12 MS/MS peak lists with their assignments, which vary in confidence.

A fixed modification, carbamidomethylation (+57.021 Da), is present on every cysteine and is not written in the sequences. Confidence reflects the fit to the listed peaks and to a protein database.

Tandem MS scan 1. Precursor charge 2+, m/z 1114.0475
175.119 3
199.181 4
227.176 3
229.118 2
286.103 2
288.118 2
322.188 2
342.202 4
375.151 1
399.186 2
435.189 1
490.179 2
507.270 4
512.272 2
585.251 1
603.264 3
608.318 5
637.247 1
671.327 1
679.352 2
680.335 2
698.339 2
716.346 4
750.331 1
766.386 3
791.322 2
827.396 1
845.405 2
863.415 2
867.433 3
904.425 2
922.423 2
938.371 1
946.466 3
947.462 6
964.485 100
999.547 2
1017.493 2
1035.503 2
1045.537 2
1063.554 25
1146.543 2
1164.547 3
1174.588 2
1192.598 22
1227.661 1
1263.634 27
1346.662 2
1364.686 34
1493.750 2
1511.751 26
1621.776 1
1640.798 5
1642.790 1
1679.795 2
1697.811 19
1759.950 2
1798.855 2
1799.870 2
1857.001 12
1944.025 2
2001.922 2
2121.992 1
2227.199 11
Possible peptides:
  LLDSTGEFTAEVPTSATGQFR: very strong
Mods: none
Mass error: +0.0 ppm
Bond coverage: 17 of 20
Protein's organism: Streptomyces rimosus
Fragment annotation:
175.119 3 y(1)
199.181 4 a(2)
227.176 3 b(2)
229.118 2 internal LD
286.103 2 none
288.118 2 internal TGE
322.188 2 y(2)
342.202 4 b(3)
375.151 1 internal STGE
399.186 2 none
435.189 1 internal TGEF
490.179 2 none
507.270 4 y(4)
512.272 2 b(5)-H2O
585.251 1 none
603.264 3 none
608.318 5 y(5)
637.247 1 none
671.327 1 none
679.352 2 y(6)
680.335 2 none
698.339 2 b(7)-H2O
716.346 4 b(7)
750.331 1 none
766.386 3 y(7)
791.322 2 none
827.396 1 none
845.405 2 b(8)-H2O
863.415 2 b(8)
867.433 3 y(8)
904.425 2 none
922.423 2 none
938.371 1 none
946.466 3 none
947.462 6 y(9)-NH3
964.485 100 y(9)
999.547 2 none
1017.493 2 b(10)-H2O
1035.503 2 b(10)
1045.537 2 y(10)-H2O
1063.554 25 y(10)
1146.543 2 b(11)-H2O
1164.547 3 b(11)
1174.588 2 y(11)-H2O
1192.598 22 y(11)
1227.661 1 none
1263.634 27 none
1346.662 2 y(13)-H2O
1364.686 34 y(13)
1493.750 2 y(14)-H2O
1511.751 26 y(14)
1621.776 1 none
1640.798 5 y(15)
1642.790 1 none
1679.795 2 y(16)-H2O
1697.811 19 y(16)
1759.950 2 none
1798.855 2 y(17)
1799.870 2 y(17) iso1
1857.001 12 none
1944.025 2 none
2001.922 2 none
2121.992 1 none
2227.199 11 none

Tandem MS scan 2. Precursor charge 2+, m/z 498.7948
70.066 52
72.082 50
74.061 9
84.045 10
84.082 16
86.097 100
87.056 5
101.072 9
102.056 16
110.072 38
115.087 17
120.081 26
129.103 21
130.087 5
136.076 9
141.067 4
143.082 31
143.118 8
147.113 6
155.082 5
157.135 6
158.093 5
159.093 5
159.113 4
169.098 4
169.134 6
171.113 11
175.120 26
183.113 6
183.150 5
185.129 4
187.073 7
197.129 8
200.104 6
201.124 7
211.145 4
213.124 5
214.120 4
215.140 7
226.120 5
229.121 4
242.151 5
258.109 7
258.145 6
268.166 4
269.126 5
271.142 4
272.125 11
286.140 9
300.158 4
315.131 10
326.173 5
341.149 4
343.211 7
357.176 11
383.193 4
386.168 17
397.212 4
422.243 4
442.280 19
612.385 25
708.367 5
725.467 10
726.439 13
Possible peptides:
  AAELGLPVAR: very strong
Mods: none
Mass error: -1.3 ppm
Bond coverage: 5 of 9
Protein's organism: Streptomyces rimosus
Fragment annotation:
70.066 52 P immonium
72.082 50 V immonium
74.061 9 none
84.045 10 E-H2O immonium
84.082 16 none
86.097 100 L/I immonium
87.056 5 none
101.072 9 none
102.056 16 E immonium
110.072 38 none
115.087 17 a(2)
120.081 26 none
129.103 21 none
130.087 5 none
136.076 9 none
141.067 4 none
143.082 31 b(2)
143.118 8 internal LG-CO
147.113 6 none
155.082 5 none
157.135 6 none
158.093 5 y(1)-NH3
159.093 5 none
159.113 4 none
169.098 4 none
169.134 6 internal PV-CO
171.113 11 internal LG
175.120 26 y(1)
183.113 6 none
183.150 5 internal LP-CO
185.129 4 none
187.073 7 none
197.129 8 internal PV
200.104 6 none
201.124 7 none
211.145 4 internal LP
213.124 5 none
214.120 4 none
215.140 7 none
226.120 5 none
229.121 4 none
242.151 5 none
258.109 7 none
258.145 6 none
268.166 4 internal GLP
269.126 5 none
271.142 4 none
272.125 11 b(3)
286.140 9 none
300.158 4 internal ELG
315.131 10 none
326.173 5 none
341.149 4 none
343.211 7 none
357.176 11 none
383.193 4 none
386.168 17 none
397.212 4 none
422.243 4 none
442.280 19 y(4)
612.385 25 y(6)
708.367 5 none
725.467 10 y(7)
726.439 13 none

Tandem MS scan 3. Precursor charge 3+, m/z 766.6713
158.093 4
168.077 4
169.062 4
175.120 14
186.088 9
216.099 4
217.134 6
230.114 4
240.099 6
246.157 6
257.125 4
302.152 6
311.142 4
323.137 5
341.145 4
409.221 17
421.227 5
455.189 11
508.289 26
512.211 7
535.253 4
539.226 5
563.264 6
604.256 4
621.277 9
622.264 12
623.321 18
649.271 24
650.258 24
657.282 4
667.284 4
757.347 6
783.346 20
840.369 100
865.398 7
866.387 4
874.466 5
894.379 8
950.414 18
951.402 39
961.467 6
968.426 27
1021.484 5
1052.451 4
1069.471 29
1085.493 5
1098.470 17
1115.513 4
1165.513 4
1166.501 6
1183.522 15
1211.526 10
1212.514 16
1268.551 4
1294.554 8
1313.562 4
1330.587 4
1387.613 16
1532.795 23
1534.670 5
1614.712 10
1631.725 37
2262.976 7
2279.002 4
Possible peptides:
  QGATDGHPFGFNTQGCDVYAR: very strong
Mods: only the fixed ones
Mass error: +0.0 ppm
Bond coverage: 16 of 20
Protein's organism: Streptomyces rimosus
Fragment annotation:
158.093 4 a(2)
168.077 4 b(2)-H2O
169.062 4 b(2)-NH3
175.120 14 y(1)
186.088 9 b(2)
216.099 4 internal NT
217.134 6 none
230.114 4 internal TQ
240.099 6 b(3)-NH3
246.157 6 y(2)
257.125 4 b(3)
302.152 6 internal PFG
311.142 4 none
323.137 5 none
341.145 4 b(4)-NH3
409.221 17 y(3)
421.227 5 none
455.189 11 b(5)-H2O
508.289 26 y(4)
512.211 7 b(6)-H2O
535.253 4 none
539.226 5 none
563.264 6 internal PFGFN
604.256 4 none
621.277 9 none
622.264 12 none
623.321 18 y(5)
649.271 24 b(7)-H2O
650.258 24 b(7)-NH3
657.282 4 b(13)-NH3++
667.284 4 b(7)
757.347 6 none
783.346 20 y(6)
840.369 100 y(7)
865.398 7 none
866.387 4 none
874.466 5 none
894.379 8 b(9)-NH3
950.414 18 b(10)-H2O
951.402 39 b(10)-NH3
961.467 6 none
968.426 27 b(10)
1021.484 5 none
1052.451 4 y(9)-NH3
1069.471 29 y(9)
1085.493 5 none
1098.470 17 b(11)-NH3
1115.513 4 none
1165.513 4 y(10)-H2O
1166.501 6 y(10)-NH3
1183.522 15 y(10)
1211.526 10 b(12)-H2O
1212.514 16 b(12)-NH3
1268.551 4 none
1294.554 8 none
1313.562 4 b(13)-NH3
1330.587 4 b(13)
1387.613 16 y(12)
1532.795 23 none
1534.670 5 y(13)
1614.712 10 y(14)-NH3
1631.725 37 y(14)
2262.976 7 none
2279.002 4 none

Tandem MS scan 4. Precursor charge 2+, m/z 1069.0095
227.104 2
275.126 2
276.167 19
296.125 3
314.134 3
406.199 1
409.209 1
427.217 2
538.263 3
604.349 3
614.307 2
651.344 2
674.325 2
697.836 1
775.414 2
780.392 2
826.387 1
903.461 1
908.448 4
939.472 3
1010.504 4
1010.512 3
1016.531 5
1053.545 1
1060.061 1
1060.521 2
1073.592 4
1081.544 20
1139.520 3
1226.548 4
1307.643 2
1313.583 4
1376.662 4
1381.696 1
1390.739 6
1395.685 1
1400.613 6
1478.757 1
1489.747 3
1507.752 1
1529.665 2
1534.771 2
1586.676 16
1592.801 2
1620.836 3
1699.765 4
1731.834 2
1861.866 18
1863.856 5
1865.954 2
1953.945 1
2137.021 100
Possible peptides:
  LYEMAMGPLDVSRPWDTR: weak
Fragment annotation:
227.104 2 none
275.126 2 none
276.167 19 y(2)
296.125 3 none
314.134 3 none
406.199 1 b(3)
409.209 1 none
427.217 2 none
538.263 3 none
604.349 3 none
614.307 2 y(10)-NH3++
651.344 2 none
674.325 2 y(5)
697.836 1 none
775.414 2 none
780.392 2 none
826.387 1 none
903.461 1 none
908.448 4 none
939.472 3 none
1010.504 4 none
1010.512 3 none
1016.531 5 y(8)
1053.545 1 none
1060.061 1 none
1060.521 2 none
1073.592 4 none
1081.544 20 none
1139.520 3 none
1226.548 4 none
1307.643 2 none
1313.583 4 none
1376.662 4 none
1381.696 1 y(12)-NH3
1390.739 6 none
1395.685 1 none
1400.613 6 none
1478.757 1 none
1489.747 3 none
1507.752 1 none
1529.665 2 none
1534.771 2 none
1586.676 16 none
1592.801 2 none
1620.836 3 none
1699.765 4 none
1731.834 2 y(15)
1861.866 18 b(16)
1863.856 5 none
1865.954 2 none
1953.945 1 none
2137.021 100 precursor

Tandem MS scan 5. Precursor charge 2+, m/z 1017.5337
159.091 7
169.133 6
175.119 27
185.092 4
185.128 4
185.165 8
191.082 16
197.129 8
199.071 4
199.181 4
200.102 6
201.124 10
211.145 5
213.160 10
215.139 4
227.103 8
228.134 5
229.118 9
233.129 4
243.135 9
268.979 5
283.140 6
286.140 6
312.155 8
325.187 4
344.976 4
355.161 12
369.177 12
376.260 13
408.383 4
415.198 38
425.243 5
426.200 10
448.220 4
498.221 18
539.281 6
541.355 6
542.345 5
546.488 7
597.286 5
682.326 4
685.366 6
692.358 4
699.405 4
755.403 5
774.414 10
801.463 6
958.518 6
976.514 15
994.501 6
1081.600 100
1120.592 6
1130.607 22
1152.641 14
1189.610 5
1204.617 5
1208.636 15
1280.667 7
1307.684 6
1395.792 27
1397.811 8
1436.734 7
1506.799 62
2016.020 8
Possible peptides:
  LWDLPEQAPPIGVAVSGER: strong
Mods: none
Mass error: -2.6 ppm
Bond coverage: 7 of 18
Protein's organism: Streptomyces rimosus
Fragment annotation:
159.091 7 W immonium
169.133 6 none
175.119 27 y(1)
185.092 4 none
185.128 4 none
185.165 8 none
191.082 16 none
197.129 8 none
199.071 4 none
199.181 4 none
200.102 6 none
201.124 10 none
211.145 5 none
213.160 10 none
215.139 4 none
227.103 8 none
228.134 5 internal GVA
229.118 9 none
233.129 4 none
243.135 9 none
268.979 5 none
283.140 6 none
286.140 6 none
312.155 8 none
325.187 4 none
344.976 4 none
355.161 12 internal PEQ
369.177 12 none
376.260 13 none
408.383 4 none
415.198 38 b(3)
425.243 5 none
426.200 10 internal PEQA
448.220 4 y(4)
498.221 18 none
539.281 6 none
541.355 6 none
542.345 5 none
546.488 7 none
597.286 5 none
682.326 4 none
685.366 6 none
692.358 4 none
699.405 4 none
755.403 5 none
774.414 10 y(8)
801.463 6 none
958.518 6 none
976.514 15 none
994.501 6 none
1081.600 100 y(11)
1120.592 6 none
1130.607 22 none
1152.641 14 y(12)
1189.610 5 none
1204.617 5 none
1208.636 15 none
1280.667 7 none
1307.684 6 none
1395.792 27 none
1397.811 8 none
1436.734 7 none
1506.799 62 y(15)
2016.020 8 none

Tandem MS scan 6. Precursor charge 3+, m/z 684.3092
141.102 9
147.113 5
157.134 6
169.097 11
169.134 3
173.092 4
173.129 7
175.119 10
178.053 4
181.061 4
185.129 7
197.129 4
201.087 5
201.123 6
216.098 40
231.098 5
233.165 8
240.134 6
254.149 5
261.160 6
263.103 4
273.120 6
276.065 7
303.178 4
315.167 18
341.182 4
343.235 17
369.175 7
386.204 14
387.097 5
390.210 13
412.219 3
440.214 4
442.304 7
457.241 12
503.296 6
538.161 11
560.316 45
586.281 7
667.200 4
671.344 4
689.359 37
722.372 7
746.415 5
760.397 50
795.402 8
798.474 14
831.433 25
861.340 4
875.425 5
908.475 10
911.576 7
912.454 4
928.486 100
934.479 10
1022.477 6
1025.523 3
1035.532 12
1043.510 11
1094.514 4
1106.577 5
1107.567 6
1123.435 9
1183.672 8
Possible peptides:
  SQVAAECDFDPAAEGLSQR: very strong
Mods: only the fixed ones
Mass error: -0.2 ppm
Bond coverage: 16 of 18
Protein's organism: Streptomyces rimosus
Fragment annotation:
141.102 9 internal PA-CO
147.113 5 none
157.134 6 none
169.097 11 internal PA
169.134 3 none
173.092 4 internal AE-CO
173.129 7 internal LS-CO
175.119 10 y(1)
178.053 4 none
181.061 4 none
185.129 7 none
197.129 4 none
201.087 5 internal AE
201.123 6 internal LS
216.098 40 b(2)
231.098 5 none
233.165 8 none
240.134 6 internal PAA
254.149 5 none
261.160 6 none
263.103 4 internal DF
273.120 6 none
276.065 7 internal CD
303.178 4 y(2)
315.167 18 b(3)
341.182 4 none
343.235 17 none
369.175 7 b(4)-NH3
386.204 14 b(4)
387.097 5 none
390.210 13 y(3)
412.219 3 none
440.214 4 b(5)-NH3
442.304 7 none
457.241 12 b(5)
503.296 6 y(4)
538.161 11 internal CDFD
560.316 45 y(5)
586.281 7 b(6)
667.200 4 none
671.344 4 y(6)-H2O
689.359 37 y(6)
722.372 7 none
746.415 5 none
760.397 50 y(7)
795.402 8 none
798.474 14 none
831.433 25 y(8)
861.340 4 b(8)
875.425 5 none
908.475 10 none
911.576 7 none
912.454 4 none
928.486 100 y(9)
934.479 10 none
1022.477 6 none
1025.523 3 none
1035.532 12 none
1043.510 11 y(10)
1094.514 4 none
1106.577 5 none
1107.567 6 none
1123.435 9 b(10)
1183.672 8 none

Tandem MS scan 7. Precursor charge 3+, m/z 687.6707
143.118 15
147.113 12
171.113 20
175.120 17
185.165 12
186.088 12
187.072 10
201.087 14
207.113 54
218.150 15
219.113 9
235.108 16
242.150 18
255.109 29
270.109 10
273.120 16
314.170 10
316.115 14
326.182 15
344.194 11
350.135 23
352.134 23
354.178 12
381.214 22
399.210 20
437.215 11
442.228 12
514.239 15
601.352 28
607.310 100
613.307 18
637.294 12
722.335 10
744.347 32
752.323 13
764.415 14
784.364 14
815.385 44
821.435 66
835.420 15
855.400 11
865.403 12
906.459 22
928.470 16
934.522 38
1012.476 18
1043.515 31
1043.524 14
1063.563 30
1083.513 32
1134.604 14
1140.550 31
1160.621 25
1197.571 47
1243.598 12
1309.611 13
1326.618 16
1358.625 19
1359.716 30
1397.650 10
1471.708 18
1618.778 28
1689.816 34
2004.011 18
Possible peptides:
  AGGSVAFIDAEHALDPEYAK: very strong
Mods: none
Mass error: +2.5 ppm
Bond coverage: 15 of 19
Protein's organism: Streptomyces rimosus
Fragment annotation:
143.118 15 none
147.113 12 y(1)
171.113 20 none
175.120 17 none
185.165 12 none
186.088 12 b(3)
187.072 10 none
201.087 14 none
207.113 54 none
218.150 15 y(2)
219.113 9 none
235.108 16 none
242.150 18 none
255.109 29 b(4)-H2O
270.109 10 none
273.120 16 b(4)
314.170 10 none
316.115 14 internal DAE
326.182 15 none
344.194 11 none
350.135 23 none
352.134 23 none
354.178 12 b(5)-H2O
381.214 22 y(3)
399.210 20 none
437.215 11 internal HALD
442.228 12 none
514.239 15 none
601.352 28 none
607.310 100 y(5)
613.307 18 none
637.294 12 none
722.335 10 y(6)
744.347 32 none
752.323 13 none
764.415 14 none
784.364 14 none
815.385 44 none
821.435 66 none
835.420 15 y(7)
855.400 11 none
865.403 12 none
906.459 22 y(8)
928.470 16 none
934.522 38 none
1012.476 18 none
1043.515 31 y(9)
1043.524 14 none
1063.563 30 none
1083.513 32 none
1134.604 14 none
1140.550 31 none
1160.621 25 none
1197.571 47 none
1243.598 12 y(11)
1309.611 13 none
1326.618 16 none
1358.625 19 y(12)
1359.716 30 none
1397.650 10 none
1471.708 18 y(13)
1618.778 28 y(14)
1689.816 34 y(15)
2004.011 18 none

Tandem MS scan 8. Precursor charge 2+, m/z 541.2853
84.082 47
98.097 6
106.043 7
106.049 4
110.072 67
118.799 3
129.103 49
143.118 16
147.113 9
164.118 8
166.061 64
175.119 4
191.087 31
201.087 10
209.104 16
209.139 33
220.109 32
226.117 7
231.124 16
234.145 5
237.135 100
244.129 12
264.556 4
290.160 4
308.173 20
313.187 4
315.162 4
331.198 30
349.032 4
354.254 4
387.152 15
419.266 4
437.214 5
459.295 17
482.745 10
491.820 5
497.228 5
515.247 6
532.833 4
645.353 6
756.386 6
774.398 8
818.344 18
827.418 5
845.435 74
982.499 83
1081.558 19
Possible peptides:
  VHAEADKPSK: very strong
Mods: none
Mass error: -0.3 ppm
Bond coverage: 8 of 9
Protein's organism: Streptomyces rimosus
Fragment annotation:
84.082 47 K-NH3 immonium
98.097 6 none
106.043 7 none
106.049 4 none
110.072 67 H immonium
118.799 3 none
129.103 49 y(1)-H2O
143.118 16 none
147.113 9 y(1)
164.118 8 none
166.061 64 none
175.119 4 none
191.087 31 none
201.087 10 internal AE
209.104 16 internal HA
209.139 33 a(2)
220.109 32 none
226.117 7 none
231.124 16 none
234.145 5 y(2)
237.135 100 b(2)
244.129 12 internal DK
264.556 4 none
290.160 4 b(3)-H2O
308.173 20 b(3)
313.187 4 y(3)-H2O
315.162 4 none
331.198 30 y(3)
349.032 4 none
354.254 4 none
387.152 15 internal AEAD
419.266 4 none
437.214 5 b(4)
459.295 17 y(4)
482.745 10 y(9)-H2O++
491.820 5 none
497.228 5 none
515.247 6 none
532.833 4 none
645.353 6 y(6)
756.386 6 y(7)-H2O
774.398 8 y(7)
818.344 18 none
827.418 5 y(8)-H2O
845.435 74 y(8)
982.499 83 y(9)
1081.558 19 precursor

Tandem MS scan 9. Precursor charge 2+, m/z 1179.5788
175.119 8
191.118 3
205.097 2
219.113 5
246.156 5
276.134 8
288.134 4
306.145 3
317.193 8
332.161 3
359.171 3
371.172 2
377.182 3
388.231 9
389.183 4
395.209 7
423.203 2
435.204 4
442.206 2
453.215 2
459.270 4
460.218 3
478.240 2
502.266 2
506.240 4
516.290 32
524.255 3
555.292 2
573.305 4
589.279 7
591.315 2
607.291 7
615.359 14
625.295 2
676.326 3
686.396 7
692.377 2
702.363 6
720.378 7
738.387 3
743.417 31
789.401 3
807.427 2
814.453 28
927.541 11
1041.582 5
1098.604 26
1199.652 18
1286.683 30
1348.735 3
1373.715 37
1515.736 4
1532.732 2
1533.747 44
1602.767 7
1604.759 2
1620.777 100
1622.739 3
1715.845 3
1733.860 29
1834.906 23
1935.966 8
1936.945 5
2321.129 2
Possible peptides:
  AFGFTTLSCSSTGNLAGAVGAAAAR: very strong
Mods: only the fixed ones
Mass error: -0.1 ppm
Bond coverage: 23 of 24
Protein's organism: Streptomyces rimosus
Fragment annotation:
175.119 8 y(1)
191.118 3 a(2)
205.097 2 internal FG
219.113 5 b(2)
246.156 5 y(2)
276.134 8 b(3)
288.134 4 internal GFT-H2O
306.145 3 internal GFT
317.193 8 y(3)
332.161 3 none
359.171 3 none
371.172 2 none
377.182 3 none
388.231 9 y(4)
389.183 4 none
395.209 7 a(4)
423.203 2 b(4)
435.204 4 none
442.206 2 none
453.215 2 internal FGFT
459.270 4 y(5)
460.218 3 none
478.240 2 none
502.266 2 none
506.240 4 b(5)-H2O
516.290 32 y(6)
524.255 3 b(5)
555.292 2 none
573.305 4 none
589.279 7 none
591.315 2 none
607.291 7 b(6)-H2O
615.359 14 y(7)
625.295 2 b(6)
676.326 3 none
686.396 7 y(8)
692.377 2 none
702.363 6 none
720.378 7 b(7)-H2O
738.387 3 b(7)
743.417 31 y(9)
789.401 3 none
807.427 2 none
814.453 28 y(10)
927.541 11 y(11)
1041.582 5 y(12)
1098.604 26 y(13)
1199.652 18 y(14)
1286.683 30 y(15)
1348.735 3 none
1373.715 37 y(16)
1515.736 4 y(17)-H2O
1532.732 2 none
1533.747 44 y(17)
1602.767 7 y(18)-H2O
1604.759 2 none
1620.777 100 y(18)
1622.739 3 none
1715.845 3 y(19)-H2O
1733.860 29 y(19)
1834.906 23 y(20)
1935.966 8 y(21)
1936.945 5 none
2321.129 2 none

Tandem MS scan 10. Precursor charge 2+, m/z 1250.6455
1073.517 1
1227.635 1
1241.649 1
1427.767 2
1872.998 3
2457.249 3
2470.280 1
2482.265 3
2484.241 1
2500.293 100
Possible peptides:
  (ac)-AVQSAESTTRPTVSLGPAVALSCR: weak
Fragment annotation:
1073.517 1 b(10)
1227.635 1 none
1241.649 1 precursor-H2O++
1427.767 2 y(14)
1872.998 3 y(18)
2457.249 3 none
2470.280 1 none
2482.265 3 none
2484.241 1 none
2500.293 100 precursor

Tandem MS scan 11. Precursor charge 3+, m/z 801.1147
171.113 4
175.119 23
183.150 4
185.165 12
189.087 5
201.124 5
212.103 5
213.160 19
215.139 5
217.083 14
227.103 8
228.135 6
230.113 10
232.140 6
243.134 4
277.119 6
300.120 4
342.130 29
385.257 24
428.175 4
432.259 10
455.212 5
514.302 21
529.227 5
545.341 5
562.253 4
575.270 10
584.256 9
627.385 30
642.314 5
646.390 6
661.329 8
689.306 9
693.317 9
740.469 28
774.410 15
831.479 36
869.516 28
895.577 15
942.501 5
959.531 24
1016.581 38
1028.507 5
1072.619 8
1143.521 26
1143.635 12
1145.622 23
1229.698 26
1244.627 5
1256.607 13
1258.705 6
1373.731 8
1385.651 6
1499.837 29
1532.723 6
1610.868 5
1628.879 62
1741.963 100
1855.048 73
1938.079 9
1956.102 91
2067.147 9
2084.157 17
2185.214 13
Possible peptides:
  LVVSEGTLTGTTVALQGQTISLGR: strong
Mods: none
Mass error: -0.1 ppm
Bond coverage: 10 of 23
Protein's organism: Streptomyces rimosus
Fragment annotation:
171.113 4 none
175.119 23 y(1)
183.150 4 none
185.165 12 a(2)
189.087 5 none
201.124 5 none
212.103 5 none
213.160 19 b(2)
215.139 5 none
217.083 14 none
227.103 8 none
228.135 6 none
230.113 10 none
232.140 6 y(2)
243.134 4 none
277.119 6 none
300.120 4 none
342.130 29 none
385.257 24 none
428.175 4 none
432.259 10 y(4)
455.212 5 none
514.302 21 none
529.227 5 none
545.341 5 y(5)
562.253 4 none
575.270 10 none
584.256 9 none
627.385 30 none
642.314 5 none
646.390 6 y(6)
661.329 8 none
689.306 9 none
693.317 9 none
740.469 28 none
774.410 15 none
831.479 36 y(8)
869.516 28 none
895.577 15 none
942.501 5 y(9)-NH3
959.531 24 y(9)
1016.581 38 none
1028.507 5 none
1072.619 8 y(10)
1143.521 26 none
1143.635 12 none
1145.622 23 none
1229.698 26 none
1244.627 5 none
1256.607 13 none
1258.705 6 b(13)
1373.731 8 none
1385.651 6 none
1499.837 29 none
1532.723 6 none
1610.868 5 b(17)-NH3
1628.879 62 none
1741.963 100 none
1855.048 73 none
1938.079 9 none
1956.102 91 none
2067.147 9 none
2084.157 17 none
2185.214 13 none

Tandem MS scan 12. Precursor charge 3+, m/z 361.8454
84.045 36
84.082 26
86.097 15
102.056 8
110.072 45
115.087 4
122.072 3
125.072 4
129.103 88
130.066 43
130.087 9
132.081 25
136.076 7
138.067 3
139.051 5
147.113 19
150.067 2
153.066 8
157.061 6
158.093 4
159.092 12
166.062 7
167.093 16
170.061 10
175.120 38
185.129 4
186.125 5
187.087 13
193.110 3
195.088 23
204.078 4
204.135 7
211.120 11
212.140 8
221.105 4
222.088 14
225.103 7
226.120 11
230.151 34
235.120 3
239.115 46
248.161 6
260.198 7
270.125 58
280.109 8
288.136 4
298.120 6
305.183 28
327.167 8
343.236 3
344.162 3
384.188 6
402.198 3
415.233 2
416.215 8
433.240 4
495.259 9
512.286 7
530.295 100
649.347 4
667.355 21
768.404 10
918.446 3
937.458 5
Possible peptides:
  EWTHPQTGK: very strong
Mods: none
Mass error: -0.1 ppm
Bond coverage: 7 of 8
Protein's organism: Streptomyces rimosus
Fragment annotation:
84.045 36 E-H2O immonium
84.082 26 K-NH3 immonium
86.097 15 none
102.056 8 a(1)
110.072 45 H immonium
115.087 4 none
122.072 3 none
125.072 4 none
129.103 88 y(1)-H2O
130.066 43 none
130.087 9 y(1)-NH3
132.081 25 none
136.076 7 none
138.067 3 none
139.051 5 none
147.113 19 y(1)
150.067 2 none
153.066 8 none
157.061 6 none
158.093 4 none
159.092 12 W immonium
166.062 7 none
167.093 16 none
170.061 10 none
175.120 38 none
185.129 4 none
186.125 5 y(2)-H2O
187.087 13 none
193.110 3 none
195.088 23 none
204.078 4 none
204.135 7 y(2)
211.120 11 none
212.140 8 none
221.105 4 none
222.088 14 none
225.103 7 none
226.120 11 none
230.151 34 none
235.120 3 none
239.115 46 none
248.161 6 none
260.198 7 none
270.125 58 none
280.109 8 none
288.136 4 a(2)
298.120 6 b(2)-H2O
305.183 28 y(3)
327.167 8 internal PQT
343.236 3 none
344.162 3 none
384.188 6 internal PQTG
402.198 3 none
415.233 2 y(4)-H2O
416.215 8 y(4)-NH3
433.240 4 y(4)
495.259 9 none
512.286 7 y(5)-H2O
530.295 100 y(5)
649.347 4 y(6)-H2O
667.355 21 y(6)
768.404 10 y(7)
918.446 3 none
937.458 5 y(8)-NH3

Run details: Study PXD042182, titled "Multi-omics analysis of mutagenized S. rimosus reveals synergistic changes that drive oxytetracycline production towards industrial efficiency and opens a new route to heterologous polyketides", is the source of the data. The sample material stems from Streptomyces rimosus subsp. rimosus. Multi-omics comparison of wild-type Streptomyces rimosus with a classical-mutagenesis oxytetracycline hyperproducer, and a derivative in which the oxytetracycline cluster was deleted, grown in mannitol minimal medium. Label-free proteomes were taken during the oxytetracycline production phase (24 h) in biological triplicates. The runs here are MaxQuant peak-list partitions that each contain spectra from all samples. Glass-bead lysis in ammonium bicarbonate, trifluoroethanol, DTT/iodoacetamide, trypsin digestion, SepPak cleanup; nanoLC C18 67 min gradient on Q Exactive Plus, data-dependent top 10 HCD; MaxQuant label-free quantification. Cleaved with trypsin. Peaks come from MaxQuant's processed lists, in which most multiply charged fragments are given as 1+.